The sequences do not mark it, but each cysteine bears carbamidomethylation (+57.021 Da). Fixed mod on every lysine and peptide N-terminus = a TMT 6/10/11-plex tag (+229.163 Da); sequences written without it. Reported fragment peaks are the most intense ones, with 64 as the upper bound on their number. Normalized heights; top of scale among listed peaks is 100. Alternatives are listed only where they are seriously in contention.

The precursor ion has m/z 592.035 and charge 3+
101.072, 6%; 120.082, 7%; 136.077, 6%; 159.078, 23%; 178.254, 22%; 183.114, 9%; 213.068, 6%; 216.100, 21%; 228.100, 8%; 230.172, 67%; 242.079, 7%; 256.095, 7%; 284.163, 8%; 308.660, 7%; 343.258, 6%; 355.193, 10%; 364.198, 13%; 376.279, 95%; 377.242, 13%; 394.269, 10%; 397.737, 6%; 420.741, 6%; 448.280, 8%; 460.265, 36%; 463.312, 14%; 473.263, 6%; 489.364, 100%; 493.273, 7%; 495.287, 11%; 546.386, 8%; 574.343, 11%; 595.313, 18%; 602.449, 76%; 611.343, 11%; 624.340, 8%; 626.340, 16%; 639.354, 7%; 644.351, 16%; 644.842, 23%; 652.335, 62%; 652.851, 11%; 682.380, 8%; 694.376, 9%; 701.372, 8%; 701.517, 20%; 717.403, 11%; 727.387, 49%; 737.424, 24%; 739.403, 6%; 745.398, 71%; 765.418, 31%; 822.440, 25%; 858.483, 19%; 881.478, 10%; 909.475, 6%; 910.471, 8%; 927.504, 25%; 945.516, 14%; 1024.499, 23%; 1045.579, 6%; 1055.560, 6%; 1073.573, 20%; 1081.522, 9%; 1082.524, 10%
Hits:
1. TEPSTLSQVILK (99%)
PTMs: only the fixed ones
Matched intensity: 55%
Precursor neutral mass: 1773.083 Da
Residues the ladder does not order: T1-E2, P3-S4
Annotated peaks:
101.072	imm. Q
216.100	int SQ
230.172	cleaved tag
376.279	y1
460.265	b2
489.364	y2
602.449	y3
626.340	b4-18
644.351	b4
701.517	y4
717.403	a5
727.387	b5-18
745.398	b5
858.483	b6
927.504	b7-18
945.516	b7
1045.579	a8
1055.560	b8-18
1073.573	b8

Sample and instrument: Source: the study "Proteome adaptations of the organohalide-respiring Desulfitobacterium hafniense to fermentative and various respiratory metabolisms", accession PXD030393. Organism: Desulfitobacterium hafniense DCB-2. Experimental condition: strain: DCB-2; material: cells; extract: OFF-Gel peptide fraction; fraction: 06. Enzymatic digestion was performed using trypsin. MS instrument: Orbitrap Fusion Lumos | fragmentation: HCD.